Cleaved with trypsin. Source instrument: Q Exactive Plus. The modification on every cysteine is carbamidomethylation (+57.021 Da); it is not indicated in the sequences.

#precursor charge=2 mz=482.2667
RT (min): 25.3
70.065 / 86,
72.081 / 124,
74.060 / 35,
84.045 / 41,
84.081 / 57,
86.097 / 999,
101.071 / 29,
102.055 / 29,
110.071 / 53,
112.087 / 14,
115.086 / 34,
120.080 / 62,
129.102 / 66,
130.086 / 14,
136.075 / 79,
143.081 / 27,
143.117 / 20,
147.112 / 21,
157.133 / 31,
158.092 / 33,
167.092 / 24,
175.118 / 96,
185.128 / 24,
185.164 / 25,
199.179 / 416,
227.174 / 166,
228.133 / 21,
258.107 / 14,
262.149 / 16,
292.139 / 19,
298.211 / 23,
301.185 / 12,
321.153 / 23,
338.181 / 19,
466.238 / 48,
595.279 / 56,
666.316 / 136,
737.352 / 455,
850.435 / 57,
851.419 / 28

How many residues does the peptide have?
8 residues long.

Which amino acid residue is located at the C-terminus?
Arginine, symbol R.

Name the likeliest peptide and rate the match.
LLAAEQYR
Certainty: almost certain
Runners-up: none in contention

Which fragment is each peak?
175.118: y1 +R
338.181: y2 +Y
466.238: y3 +Q
595.279: y4 +E
666.316: y5 +A
737.352: y6 +A
850.435: y7 +L
227.174: b2 +LL
298.211: b3 +A
158.092: y1-NH3
321.153: y2-NH3
199.179: a2
115.086: internal AA-CO
143.081: internal AA
157.133: internal LA-CO
185.128: internal LA
258.107: internal EQ
84.045: immonium E-H2O
86.097: immonium L/I
101.071: immonium Q
102.055: immonium E
112.087: immonium R-NH3
136.075: immonium Y